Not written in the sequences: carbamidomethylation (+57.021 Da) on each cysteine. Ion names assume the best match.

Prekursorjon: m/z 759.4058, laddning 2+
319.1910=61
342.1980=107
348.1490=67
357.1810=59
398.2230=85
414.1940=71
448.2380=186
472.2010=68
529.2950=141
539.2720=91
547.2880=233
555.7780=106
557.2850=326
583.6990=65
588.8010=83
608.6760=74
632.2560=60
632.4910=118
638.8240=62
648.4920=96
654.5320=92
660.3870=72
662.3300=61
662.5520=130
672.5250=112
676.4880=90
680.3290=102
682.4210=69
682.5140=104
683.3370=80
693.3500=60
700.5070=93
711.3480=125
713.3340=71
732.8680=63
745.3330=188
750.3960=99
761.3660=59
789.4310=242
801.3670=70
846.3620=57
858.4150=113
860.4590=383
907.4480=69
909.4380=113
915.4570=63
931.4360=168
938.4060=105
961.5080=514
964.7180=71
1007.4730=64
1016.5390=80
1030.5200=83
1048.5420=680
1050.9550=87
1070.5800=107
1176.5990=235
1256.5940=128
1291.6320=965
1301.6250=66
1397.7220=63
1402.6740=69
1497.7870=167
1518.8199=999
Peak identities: nothing assigned
Proposed peptides: unidentified

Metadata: The digestion used trypsin. The peptides were measured on timsTOF Pro.